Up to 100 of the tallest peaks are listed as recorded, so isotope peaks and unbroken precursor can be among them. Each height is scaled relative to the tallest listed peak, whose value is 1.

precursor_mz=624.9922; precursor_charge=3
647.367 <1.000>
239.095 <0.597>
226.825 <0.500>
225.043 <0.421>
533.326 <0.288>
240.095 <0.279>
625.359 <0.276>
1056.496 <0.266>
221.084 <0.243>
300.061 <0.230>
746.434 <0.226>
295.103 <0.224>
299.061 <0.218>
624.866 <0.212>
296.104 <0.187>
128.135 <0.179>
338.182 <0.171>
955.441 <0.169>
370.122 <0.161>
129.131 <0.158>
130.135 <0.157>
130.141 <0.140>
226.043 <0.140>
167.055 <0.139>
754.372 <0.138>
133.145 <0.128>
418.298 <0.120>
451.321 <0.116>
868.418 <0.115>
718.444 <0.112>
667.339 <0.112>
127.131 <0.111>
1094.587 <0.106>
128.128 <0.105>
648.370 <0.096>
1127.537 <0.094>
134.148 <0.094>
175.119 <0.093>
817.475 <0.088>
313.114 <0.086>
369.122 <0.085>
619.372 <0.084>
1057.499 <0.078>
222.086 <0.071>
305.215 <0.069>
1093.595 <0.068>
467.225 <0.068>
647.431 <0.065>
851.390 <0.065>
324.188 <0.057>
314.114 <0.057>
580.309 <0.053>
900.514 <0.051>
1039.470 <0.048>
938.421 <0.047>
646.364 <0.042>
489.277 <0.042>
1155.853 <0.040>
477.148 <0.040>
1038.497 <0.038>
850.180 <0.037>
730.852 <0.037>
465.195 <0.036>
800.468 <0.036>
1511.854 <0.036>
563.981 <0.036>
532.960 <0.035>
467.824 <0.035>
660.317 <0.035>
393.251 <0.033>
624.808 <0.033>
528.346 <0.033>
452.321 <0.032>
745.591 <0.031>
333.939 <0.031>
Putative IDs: {"[+304.2071]-LDNVATSNSSIEYR": "high"}
Mods: a TMTpro tag on the N-terminus
Precursor error: -0.1 ppm
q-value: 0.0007
Precursor neutral mass: 1871.955 Da
Stretches of unproven order: none
Fragment annotation: 127.131 [reporter], 128.128 [reporter], 128.135 [reporter], 129.131 [reporter], 130.135 [reporter], 130.141 [reporter], 133.145 [reporter], 134.148 [reporter], 175.119 [y1], 305.215 [whole tag], 338.182 [y2], 418.298 [b1], 467.225 [y3], 533.326 [b2], 580.309 [y4], 619.372 [a3], 647.367 [b3], 648.370 [b3 M+1], 667.339 [y5], 718.444 [a4], 746.434 [b4], 754.372 [y6], 817.475 [b5], 851.390 [y7-NH3], 868.418 [y7], 900.514 [b6-H2O], 938.421 [y8-NH3], 955.441 [y8], 1039.470 [y9-NH3], 1056.496 [y9], 1057.499 [y9 M+1], 1127.537 [y10]

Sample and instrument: Enzymatic digestion was performed using trypsin. The peptides were measured on Orbitrap Fusion Lumos.